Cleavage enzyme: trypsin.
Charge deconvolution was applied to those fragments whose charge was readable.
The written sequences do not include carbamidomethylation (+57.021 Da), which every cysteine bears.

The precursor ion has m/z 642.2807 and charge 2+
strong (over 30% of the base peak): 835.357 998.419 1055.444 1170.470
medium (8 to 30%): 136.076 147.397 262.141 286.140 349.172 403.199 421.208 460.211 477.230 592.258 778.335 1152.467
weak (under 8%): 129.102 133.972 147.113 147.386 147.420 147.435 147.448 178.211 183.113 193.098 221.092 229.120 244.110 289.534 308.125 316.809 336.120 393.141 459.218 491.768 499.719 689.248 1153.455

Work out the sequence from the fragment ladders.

The precursor sits at m/z 642.2807 with charge 2+, so the neutral mass is 1282.547 Da.

y ladder, read from the C-terminal end, beginning with water plus a proton (19.018):
y1 147.113: +128.095 = K
y2 262.141: +115.028 = D
y3 349.172: +87.031 = S
y4 477.230: +128.058 = Q
y5 592.258: +115.028 = D
y6 778.335: +186.077 = W
y7 835.357: +57.022 = G
y8 998.419: +163.062 = Y
y9 1055.444: +57.025 = G
y10 1170.470: +115.026 = perhaps D
Interval from the last y ion to the full peptide (MH+): 113.08 = L/I

b series, N-terminal residue first, counted from a proton (1.007):
b2 229.120: +228.113 = a mass that would fit D + L/I, or E + V, or M + P
b3 286.140: +57.020 = G

These steps get as far as L[gap 115.026]GYGWDQSDK, leaving the gaps open. L stands for leucine or isoleucine, which have the same mass.

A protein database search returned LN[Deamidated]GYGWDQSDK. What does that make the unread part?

The gap of 115.026 is N[Deamidated], calculated 115.027.
The peptide's calculated mass is 1282.547 Da.

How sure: confident
Annotated peaks: 147.113 [y1 +K], 262.141 [y2 +D], 349.172 [y3 +S], 477.230 [y4 +Q], 592.258 [y5 +D], 778.335 [y6 +W], 835.357 [y7 +G], 998.419 [y8 +Y], 499.719 [y8^2+], 1055.444 [y9 +G], 1170.470 [y10 +N[Deamidated]], 229.120 [b2 +LN[Deamidated]], 286.140 [b3 +G], 129.102 [y1-18], 459.218 [y4-18], 1152.467 [y10-18], 193.098 [GY-28 internal], 221.092 [GY internal], 244.110 [GW internal], 336.120 [N[Deamidated]GY internal], 393.141 [N[Deamidated]GYG internal], 136.076 [Y immonium]